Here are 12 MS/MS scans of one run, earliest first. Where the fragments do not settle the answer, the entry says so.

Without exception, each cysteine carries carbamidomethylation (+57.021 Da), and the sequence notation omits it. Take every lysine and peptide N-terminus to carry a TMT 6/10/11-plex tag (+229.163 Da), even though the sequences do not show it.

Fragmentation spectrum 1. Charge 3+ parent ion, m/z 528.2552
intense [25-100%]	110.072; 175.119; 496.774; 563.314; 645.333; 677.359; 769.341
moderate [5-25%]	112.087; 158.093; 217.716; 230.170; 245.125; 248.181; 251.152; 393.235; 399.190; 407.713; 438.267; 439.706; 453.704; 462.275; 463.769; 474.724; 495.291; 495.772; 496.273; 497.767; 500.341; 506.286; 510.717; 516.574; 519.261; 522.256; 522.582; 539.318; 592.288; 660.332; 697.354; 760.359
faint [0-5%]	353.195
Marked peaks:
- 175.119: y1 +R
- 563.314: y5
- 677.359: y6 +N
- 407.713: y7++ +H
- 393.235: b1 +Y
- 769.341: b4 +TCD
- 453.704: b5++ +H
- 158.093: y1-NH3
- 245.125: y2-NH3
- 660.332: y6-NH3
- 522.256: precursor-H2O+++
- 522.582: precursor-NH3+++
- 110.072: imm(H)
- 112.087: imm(R-NH3)
- 230.170: whole tag
Hits:
1. YTCDHNTSLSR [99%]
Precursor error: +1.8 ppm
Share of listed intensity explained: 47%
Taxon: Rattus norvegicus

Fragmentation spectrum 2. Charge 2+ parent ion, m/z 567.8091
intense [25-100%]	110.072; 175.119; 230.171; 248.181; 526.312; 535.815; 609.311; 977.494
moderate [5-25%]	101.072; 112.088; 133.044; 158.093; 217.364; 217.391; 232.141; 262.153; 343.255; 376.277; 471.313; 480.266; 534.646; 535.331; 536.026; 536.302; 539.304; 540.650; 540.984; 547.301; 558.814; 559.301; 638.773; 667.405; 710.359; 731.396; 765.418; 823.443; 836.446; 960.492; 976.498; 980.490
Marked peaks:
- 175.119: y1 +R
- 526.312: y4 +TLH
- 609.311: b3 +TYD
- 710.359: b4 +T
- 823.443: b5 +L
- 158.093: y1-NH3
- 559.301: precursor-NH3++
- 110.072: imm(H)
- 112.088: imm(R-NH3)
- 230.171: whole tag
Hits:
1. TYDTLHR [95%]
Precursor error: +0.4 ppm
Share of listed intensity explained: 38%

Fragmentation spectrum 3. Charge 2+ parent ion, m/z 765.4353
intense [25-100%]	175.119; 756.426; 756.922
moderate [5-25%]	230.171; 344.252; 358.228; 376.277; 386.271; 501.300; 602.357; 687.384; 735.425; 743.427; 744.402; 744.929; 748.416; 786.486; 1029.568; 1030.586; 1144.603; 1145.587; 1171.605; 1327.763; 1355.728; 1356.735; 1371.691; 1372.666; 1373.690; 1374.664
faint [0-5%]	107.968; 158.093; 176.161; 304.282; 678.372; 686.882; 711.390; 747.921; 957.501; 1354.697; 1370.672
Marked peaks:
- 175.119: y1 +R
- 786.486: y7
- 1029.568: y9 +NE
- 1144.603: y10 +D
- 386.271: b1 +R
- 501.300: b2 +D
- 1355.728: b10
- 678.372: b10++
- 158.093: y1-NH3
- 756.426: precursor-H2O++
- 756.922: precursor-NH3++
- 230.171: whole tag
- 1356.735: b10 isotope
Hits:
1. RDNELIGQTVR [90%]
Precursor error: +2.4 ppm
Share of listed intensity explained: 58%
Taxon: Rattus norvegicus

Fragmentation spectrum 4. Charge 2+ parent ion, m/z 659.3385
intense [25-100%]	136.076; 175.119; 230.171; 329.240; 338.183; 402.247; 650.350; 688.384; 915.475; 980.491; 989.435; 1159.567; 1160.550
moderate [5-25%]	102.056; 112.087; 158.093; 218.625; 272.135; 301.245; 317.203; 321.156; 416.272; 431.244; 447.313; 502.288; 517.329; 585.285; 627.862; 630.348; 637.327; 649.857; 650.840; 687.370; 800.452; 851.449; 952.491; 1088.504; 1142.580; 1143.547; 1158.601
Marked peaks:
- 175.119: y1 +R
- 338.183: y2 +Y
- 989.435: y8
- 329.240: b1 +V
- 416.272: b2 +S
- 688.384: b5 +TGN
- 851.449: b6 +Y
- 980.491: b7 +E
- 1143.547: b8 +Y
- 158.093: y1-NH3
- 321.156: y2-NH3
- 301.245: a1
- 952.491: a7
- 102.056: imm(E)
- 112.087: imm(R-NH3)
- 136.076: imm(Y)
- 230.171: whole tag
Hits:
1. VSTGNYEYR [99%]
Precursor error: +4.6 ppm
Share of listed intensity explained: 56%
Taxon: Rattus norvegicus

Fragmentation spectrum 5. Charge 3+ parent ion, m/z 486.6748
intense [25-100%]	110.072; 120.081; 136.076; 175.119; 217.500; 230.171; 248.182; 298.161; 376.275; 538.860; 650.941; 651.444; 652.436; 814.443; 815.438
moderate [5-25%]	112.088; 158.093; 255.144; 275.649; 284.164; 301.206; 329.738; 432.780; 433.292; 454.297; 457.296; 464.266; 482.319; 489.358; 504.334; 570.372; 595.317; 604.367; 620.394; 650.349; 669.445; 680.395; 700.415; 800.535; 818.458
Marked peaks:
- 376.275: y1 +K
- 489.358: y2 +L
- 800.535: y5 +PLT
- 301.206: b1 +A
- 329.738: b2++ +K
- 230.171: whole tag
Hits:
1. AKPLTLK [90%]
Precursor error: +5.2 ppm
Share of listed intensity explained: 18%

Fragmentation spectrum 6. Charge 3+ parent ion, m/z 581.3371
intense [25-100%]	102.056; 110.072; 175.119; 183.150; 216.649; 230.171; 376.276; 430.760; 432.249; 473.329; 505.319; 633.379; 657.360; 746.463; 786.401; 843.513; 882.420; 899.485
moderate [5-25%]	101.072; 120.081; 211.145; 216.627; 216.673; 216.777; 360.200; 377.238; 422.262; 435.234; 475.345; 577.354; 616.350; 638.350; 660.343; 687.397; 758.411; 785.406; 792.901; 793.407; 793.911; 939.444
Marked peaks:
- 376.276: y1 +K
- 505.319: y2 +E
- 633.379: y3 +Q
- 746.463: y4 +L
- 843.513: y5 +P
- 422.262: y5++
- 432.249: b2 +MA
- 657.360: b4 +PQ
- 786.401: b5 +E
- 899.485: b6 +L
- 616.350: y3-NH3
- 758.411: a5
- 183.150: int LP-CO
- 211.145: int LP
- 101.072: imm(Q)
- 102.056: imm(E)
- 230.171: whole tag
Hits:
1. MAPQELPLQEK [99%]
Precursor error: +2.6 ppm
Share of listed intensity explained: 60%
Taxon: Rattus norvegicus
Probable second peptide in the scan: FFNEDGVIRPYR, charge 3, m/z 581.31; its peaks: y1 175.119, y3 435.234, b3 638.350, b5 882.420, b6 939.444

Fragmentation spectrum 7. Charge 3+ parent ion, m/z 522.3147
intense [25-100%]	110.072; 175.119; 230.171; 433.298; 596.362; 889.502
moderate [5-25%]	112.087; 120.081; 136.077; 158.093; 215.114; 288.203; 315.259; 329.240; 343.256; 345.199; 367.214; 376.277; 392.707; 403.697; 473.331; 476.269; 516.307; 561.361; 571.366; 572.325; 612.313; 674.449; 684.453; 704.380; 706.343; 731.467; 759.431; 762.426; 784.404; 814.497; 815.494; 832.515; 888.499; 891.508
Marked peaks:
- 376.277: y1 +K
- 433.298: y2 +G
- 596.362: y3 +Y
- 367.214: y4++ +H
- 561.361: b3 +FLA
- 674.449: b4 +L
- 731.467: b5 +G
- 832.515: b6 +T
- 814.497: b6-H2O
- 516.307: precursor-H2O+++
- 110.072: imm(H)
- 120.081: imm(F)
- 136.077: imm(Y)
- 230.171: whole tag
Hits:
1. FLALGTHYGK [98%]
Precursor error: +2.8 ppm
Share of listed intensity explained: 52%

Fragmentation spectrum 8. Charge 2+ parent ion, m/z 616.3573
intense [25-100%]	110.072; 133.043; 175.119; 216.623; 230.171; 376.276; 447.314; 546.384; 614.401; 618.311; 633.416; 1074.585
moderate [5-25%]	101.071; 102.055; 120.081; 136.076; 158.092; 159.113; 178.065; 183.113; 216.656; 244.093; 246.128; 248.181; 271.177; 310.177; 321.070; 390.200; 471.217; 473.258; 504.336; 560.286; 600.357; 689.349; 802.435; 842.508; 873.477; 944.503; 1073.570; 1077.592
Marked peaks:
- 175.119: y1 +R
- 614.401: y6
- 842.508: y8 +LD
- 390.200: b1 +C
- 618.311: b3 +LD
- 689.349: b4 +A
- 802.435: b5 +L
- 873.477: b6 +A
- 944.503: b7 +A
- 158.092: y1-NH3
- 271.177: y2-NH3
- 133.043: imm(C(cam))
- 230.171: whole tag
Hits:
1. CLDALAALR [99%]
Precursor error: +3.5 ppm
Share of listed intensity explained: 34%
Taxon: Rattus norvegicus

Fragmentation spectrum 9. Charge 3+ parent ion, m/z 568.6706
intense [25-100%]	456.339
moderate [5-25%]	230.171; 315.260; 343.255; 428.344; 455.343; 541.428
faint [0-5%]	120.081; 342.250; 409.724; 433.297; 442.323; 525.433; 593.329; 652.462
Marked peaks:
- 433.297: y2 +GK
- 593.329: y3 +C
- 409.724: y5++ +PQ
- 442.323: b2 +VI
- 652.462: b4 +PL
- 120.081: imm(F)
- 230.171: whole tag
Hits:
1. VIPLFSPQCGK [90%]
Precursor error: +3.2 ppm
Share of listed intensity explained: 9%

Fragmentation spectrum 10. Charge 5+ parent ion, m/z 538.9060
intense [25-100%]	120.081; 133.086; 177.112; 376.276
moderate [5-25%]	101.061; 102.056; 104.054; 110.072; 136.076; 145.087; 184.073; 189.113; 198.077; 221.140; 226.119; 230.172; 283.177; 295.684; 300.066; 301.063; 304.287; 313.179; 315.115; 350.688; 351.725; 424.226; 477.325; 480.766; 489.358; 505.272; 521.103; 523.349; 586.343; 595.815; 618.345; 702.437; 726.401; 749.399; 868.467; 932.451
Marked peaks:
- 376.276: y1 +K
- 477.325: y2 +T
- 702.437: y4 +PQ
- 351.725: y4++
- 350.688: b4++
- 424.226: b5++ +F
- 480.766: b6++ +L
- 595.815: b8-H2O++
- 102.056: imm(E)
- 110.072: imm(H)
- 120.081: imm(F)
- 230.172: whole tag
Hits:
1. FAHDFLFTPVEASLLAPQTK [90%]
Precursor error: +1.9 ppm
Share of listed intensity explained: 35%
Taxon: Rattus norvegicus

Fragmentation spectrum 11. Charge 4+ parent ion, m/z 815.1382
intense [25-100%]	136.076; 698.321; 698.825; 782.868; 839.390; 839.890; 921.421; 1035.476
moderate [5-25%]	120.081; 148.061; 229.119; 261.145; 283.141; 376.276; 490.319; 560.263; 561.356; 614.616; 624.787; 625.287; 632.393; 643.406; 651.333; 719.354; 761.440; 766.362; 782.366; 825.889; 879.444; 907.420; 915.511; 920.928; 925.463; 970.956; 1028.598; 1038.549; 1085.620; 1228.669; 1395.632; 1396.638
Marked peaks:
- 376.276: y1 +K
- 651.333: y3 +CD
- 766.362: y4 +D
- 879.444: y5 +I
- 925.463: b7
- 1038.549: b8 +I
- 120.081: imm(F)
Hits:
1. ATDFFGGIFMNNTTDVEM(+15.99)AAIDCDK [50%]
2. ATDFFGGIFM(+15.99)NNTTDVEMAAIDCDK [35%]
Localization is not certain.

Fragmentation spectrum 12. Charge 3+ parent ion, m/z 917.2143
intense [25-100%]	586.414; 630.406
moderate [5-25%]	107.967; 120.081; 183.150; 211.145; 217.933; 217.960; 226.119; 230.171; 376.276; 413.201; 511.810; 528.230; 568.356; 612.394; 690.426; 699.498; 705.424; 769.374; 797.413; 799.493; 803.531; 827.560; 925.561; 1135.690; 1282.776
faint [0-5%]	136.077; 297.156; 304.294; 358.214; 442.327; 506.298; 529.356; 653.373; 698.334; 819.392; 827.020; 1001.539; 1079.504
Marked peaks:
- 376.276: y1 +K
- 586.414: y3 +PI
- 699.498: y4 +I
- 827.560: y6 +GA
- 442.327: b2 +VI
- 529.356: b3 +S
- 630.406: b4 +T
- 925.561: b7 +PPT
- 1135.690: b9 +PI
- 1282.776: b10 +F
- 612.394: b4-H2O
- 183.150: int PI-CO
- 211.145: int PI
- 358.214: int PIF
- 506.298: int PPTPI
- 528.230: int PISDD
- 568.356: int PIFPI
- 120.081: imm(F)
- 230.171: whole tag
Hits:
1. VISTPPTPIFPISDDIGAIPIK [90%]
Precursor error: +4.6 ppm
Share of listed intensity explained: 67%
Taxon: Rattus norvegicus

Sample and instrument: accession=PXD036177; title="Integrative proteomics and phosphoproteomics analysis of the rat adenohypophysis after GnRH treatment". The biological source of the sample is Rattus norvegicus. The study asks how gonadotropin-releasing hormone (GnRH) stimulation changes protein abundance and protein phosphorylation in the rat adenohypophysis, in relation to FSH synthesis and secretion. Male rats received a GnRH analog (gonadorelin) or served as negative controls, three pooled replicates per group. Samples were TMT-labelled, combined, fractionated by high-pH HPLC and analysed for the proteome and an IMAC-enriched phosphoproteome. Conditions of this sample: material: adenohypophysis; multiplexed conditions: negative control and GnRH (gonadorelin) treated. Digestion was done with trypsin. MS2 spectra: HCD, acquired on Q Exactive HF.